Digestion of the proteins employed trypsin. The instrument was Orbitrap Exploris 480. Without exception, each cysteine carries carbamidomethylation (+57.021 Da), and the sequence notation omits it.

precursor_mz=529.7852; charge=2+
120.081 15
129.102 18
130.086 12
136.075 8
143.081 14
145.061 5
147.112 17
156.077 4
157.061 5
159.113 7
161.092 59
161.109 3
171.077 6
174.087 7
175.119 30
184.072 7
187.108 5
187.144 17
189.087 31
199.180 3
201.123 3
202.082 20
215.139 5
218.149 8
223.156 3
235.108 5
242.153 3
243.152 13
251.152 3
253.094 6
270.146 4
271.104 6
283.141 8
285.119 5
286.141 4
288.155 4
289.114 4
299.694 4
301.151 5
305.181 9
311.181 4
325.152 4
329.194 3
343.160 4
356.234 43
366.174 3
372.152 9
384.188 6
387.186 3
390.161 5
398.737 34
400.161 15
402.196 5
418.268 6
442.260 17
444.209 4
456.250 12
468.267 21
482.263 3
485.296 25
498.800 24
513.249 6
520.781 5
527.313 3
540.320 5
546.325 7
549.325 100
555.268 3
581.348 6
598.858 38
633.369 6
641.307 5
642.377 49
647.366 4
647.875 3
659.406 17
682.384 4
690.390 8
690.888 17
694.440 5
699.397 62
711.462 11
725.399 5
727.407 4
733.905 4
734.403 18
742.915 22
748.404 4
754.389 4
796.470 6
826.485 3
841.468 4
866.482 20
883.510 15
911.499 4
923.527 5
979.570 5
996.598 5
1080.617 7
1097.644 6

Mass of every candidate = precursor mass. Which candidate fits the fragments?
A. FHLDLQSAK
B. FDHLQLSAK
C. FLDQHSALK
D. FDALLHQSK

Choice B, FDHLQLSAK.

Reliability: high, 99%
Annotated peaks: {"120.081": "F immonium", "129.102": "y1-H2O", "130.086": "y1-NH3", "147.112": "y1", "201.123": "y2-NH3", "218.149": "y2", "235.108": "a2", "288.155": "y3-NH3", "305.181": "y3", "398.737": "y7²⁺", "400.161": "b3", "418.268": "y4", "456.250": "y8²⁺", "513.249": "b4", "520.781": "precursor-H2O²⁺", "546.325": "y5", "641.307": "b5", "642.377": "y6-NH3", "659.406": "y6", "754.389": "b6", "796.470": "y7", "911.499": "y8"}